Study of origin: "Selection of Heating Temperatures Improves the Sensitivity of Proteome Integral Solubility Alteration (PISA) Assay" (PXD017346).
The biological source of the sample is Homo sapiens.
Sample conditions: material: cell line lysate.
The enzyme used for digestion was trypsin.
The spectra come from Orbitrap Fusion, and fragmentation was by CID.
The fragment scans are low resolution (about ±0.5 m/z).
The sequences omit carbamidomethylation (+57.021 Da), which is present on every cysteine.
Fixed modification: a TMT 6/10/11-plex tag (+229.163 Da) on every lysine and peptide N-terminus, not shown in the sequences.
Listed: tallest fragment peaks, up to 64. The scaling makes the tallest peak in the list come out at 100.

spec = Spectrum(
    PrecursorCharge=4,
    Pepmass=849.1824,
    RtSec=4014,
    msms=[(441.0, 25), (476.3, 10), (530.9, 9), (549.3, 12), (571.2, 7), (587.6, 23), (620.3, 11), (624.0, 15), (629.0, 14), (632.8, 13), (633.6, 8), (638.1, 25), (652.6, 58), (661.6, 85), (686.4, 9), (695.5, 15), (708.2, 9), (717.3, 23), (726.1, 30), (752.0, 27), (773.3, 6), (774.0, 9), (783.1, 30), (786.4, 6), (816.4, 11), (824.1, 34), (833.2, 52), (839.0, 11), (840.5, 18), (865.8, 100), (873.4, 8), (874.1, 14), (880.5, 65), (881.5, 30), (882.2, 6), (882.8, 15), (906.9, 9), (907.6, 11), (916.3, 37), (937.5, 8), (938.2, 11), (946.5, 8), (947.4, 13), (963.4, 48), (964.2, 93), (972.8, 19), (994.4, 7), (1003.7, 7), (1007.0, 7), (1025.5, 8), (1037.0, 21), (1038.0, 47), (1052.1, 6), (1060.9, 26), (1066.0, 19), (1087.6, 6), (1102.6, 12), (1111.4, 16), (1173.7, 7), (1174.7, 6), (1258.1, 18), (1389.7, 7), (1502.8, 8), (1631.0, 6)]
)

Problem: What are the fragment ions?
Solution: 549.3 y(5), 620.3 y(6) +A, 880.5 y(8) +PY, 441.0 y(8)^2, 632.8 y(12)^2, 661.6 y(13)^2 +G, 726.1 y(14)^2 +E, 833.2 y(16)^2 +TI, 882.8 y(17)^2 +V, 946.5 y(18)^2 +Q, 1060.9 y(20)^2 +DL, 1111.4 y(21)^2 +T, 476.3 b(2) +VF, 816.4 b(5) +PNE, 530.9 b(7)^2 +ED, 1173.7 b(8) +L, 587.6 b(8)^2, 1389.7 b(10) +TD, 695.5 b(10)^2, 1502.8 b(11) +L, 752.0 b(11)^2, 1631.0 b(12) +Q, 916.3 b(14)^2 +VT, 972.8 b(15)^2 +I, 1037.0 b(16)^2 +E, 1066.0 b(17)^2 +G, 1258.1 b(21)^2, 773.3 y(15)-18^2, 824.1 y(16)-18^2, 937.5 y(18)-18^2, 906.9 b(14)-18^2, 963.4 b(15)-18^2 or y(9)-18, 881.5 y(8) iso1, 1174.7 b(8) iso1

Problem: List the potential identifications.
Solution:
1. VFPNEEDLTDLQVTIEGPEGTPYAGGLFR (0.99)

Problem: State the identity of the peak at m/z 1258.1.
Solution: You are looking at b(21)^2 at m/z 1258.1, which corresponds to the first 21 residues (VFPNEEDLTDLQVTIEGPEGT), charge 2+.

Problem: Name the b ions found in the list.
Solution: b2, b5, b7, b8, b10, b11, b12, b14, b15, b16, b17 and b21.

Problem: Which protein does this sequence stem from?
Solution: Ubiquitin-conjugating enzyme E2 S (UBE2S, Q16763), residues 33 to 61.

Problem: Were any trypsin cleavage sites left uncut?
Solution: None.